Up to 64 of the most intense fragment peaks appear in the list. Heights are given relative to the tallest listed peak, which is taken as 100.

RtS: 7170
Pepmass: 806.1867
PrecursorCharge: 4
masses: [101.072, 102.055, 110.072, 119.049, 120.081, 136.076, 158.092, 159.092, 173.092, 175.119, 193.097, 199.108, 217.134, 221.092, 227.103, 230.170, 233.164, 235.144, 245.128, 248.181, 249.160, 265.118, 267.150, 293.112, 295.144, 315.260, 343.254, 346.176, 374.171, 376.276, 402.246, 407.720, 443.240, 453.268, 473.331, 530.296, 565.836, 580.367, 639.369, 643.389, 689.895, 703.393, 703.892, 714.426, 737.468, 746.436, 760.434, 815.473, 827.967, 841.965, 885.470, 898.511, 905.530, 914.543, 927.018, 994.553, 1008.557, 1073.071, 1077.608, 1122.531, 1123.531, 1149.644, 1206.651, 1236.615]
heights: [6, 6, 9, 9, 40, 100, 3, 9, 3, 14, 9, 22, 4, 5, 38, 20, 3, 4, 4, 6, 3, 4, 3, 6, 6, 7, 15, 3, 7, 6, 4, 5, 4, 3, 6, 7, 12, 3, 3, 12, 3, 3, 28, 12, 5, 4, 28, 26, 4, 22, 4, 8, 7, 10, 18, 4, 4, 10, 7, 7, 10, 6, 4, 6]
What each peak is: 175.119 -> y1, 402.246 -> y3, 643.389 -> y5, 714.426 -> y6, 815.473 -> y7, 914.543 -> y8, 1077.608 -> y9, 1206.651 -> y10, 343.254 -> b1, 565.836 -> b6²⁺, 639.369 -> b7²⁺, 703.892 -> b8²⁺, 760.434 -> b9²⁺, 841.965 -> b10²⁺, 898.511 -> b11²⁺, 927.018 -> b12²⁺, 1008.557 -> b13²⁺, 1073.071 -> b14²⁺, 158.092 -> y1-NH3, 315.260 -> a1, 173.092 -> int(TA), 193.097 -> int(GY-CO), 221.092 -> int(GY), 265.118 -> int(YE-CO), 293.112 -> int(YE), 101.072 -> imm. Q, 102.055 -> imm. E, 120.081 -> imm. F, 136.076 -> imm. Y, 230.170 -> cleaved tag
Best hit: (tmt)-IPSK(tmt)MDFELYLGYEYVTALQNLR (99%)
Modified residues: a TMT 6/10/11-plex tag on the N-terminus and a TMT 6/10/11-plex tag on K4; Elemental formula: C144[13C]8H235N31[15N]2O41S; Calculated monoisotopic mass: 3220.7248 Da; Matched intensity: 66%; Backbone bonds with an ion: 16 of 22; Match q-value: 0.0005; Organism: Bos taurus

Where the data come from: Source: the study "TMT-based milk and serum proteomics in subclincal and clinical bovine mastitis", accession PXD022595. The sample was sourced from Bos taurus. The sample: material: serum. For digestion, trypsin was used. MS instrument: Q Exactive.